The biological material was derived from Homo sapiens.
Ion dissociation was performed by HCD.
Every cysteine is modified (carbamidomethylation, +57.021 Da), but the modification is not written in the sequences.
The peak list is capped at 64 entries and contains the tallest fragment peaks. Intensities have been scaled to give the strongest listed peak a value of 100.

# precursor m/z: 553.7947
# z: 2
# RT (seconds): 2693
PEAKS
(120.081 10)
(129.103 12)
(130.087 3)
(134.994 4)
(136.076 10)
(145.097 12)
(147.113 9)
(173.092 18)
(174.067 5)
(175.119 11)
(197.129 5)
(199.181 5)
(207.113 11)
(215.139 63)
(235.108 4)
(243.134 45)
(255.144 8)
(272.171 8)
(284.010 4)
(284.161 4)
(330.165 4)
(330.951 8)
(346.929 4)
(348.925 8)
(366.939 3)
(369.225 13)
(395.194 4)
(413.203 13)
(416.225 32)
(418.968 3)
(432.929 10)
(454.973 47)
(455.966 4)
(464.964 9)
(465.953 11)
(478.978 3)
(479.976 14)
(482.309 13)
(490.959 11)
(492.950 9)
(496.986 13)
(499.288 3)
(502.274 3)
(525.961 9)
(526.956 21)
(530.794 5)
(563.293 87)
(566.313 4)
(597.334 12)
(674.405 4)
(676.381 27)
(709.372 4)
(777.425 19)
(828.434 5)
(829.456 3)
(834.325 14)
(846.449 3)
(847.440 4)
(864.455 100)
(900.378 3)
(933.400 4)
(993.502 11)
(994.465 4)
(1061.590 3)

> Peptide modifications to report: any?
No, none to report.

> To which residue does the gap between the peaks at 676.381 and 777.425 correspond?
The step is 101.044; threonine (T) has residue mass 101.048 and matches it.

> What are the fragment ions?
y(1)+: 175.12
y(2)+: 272.17
y(4)+: 416.23
y(5)+: 563.29
y(6)+: 676.38
y(7)+: 777.43
y(8)+: 864.46
y(9)+: 993.50
b(2)+: 243.13
b(3)+: 330.17
y(2)-NH3+: 255.14
y(8)-H2O+: 846.45
b(4)-H2O+: 413.20
a(2)+: 215.14
imm. F: 120.08

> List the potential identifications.
LESTIFGSPR
Conf.: 99%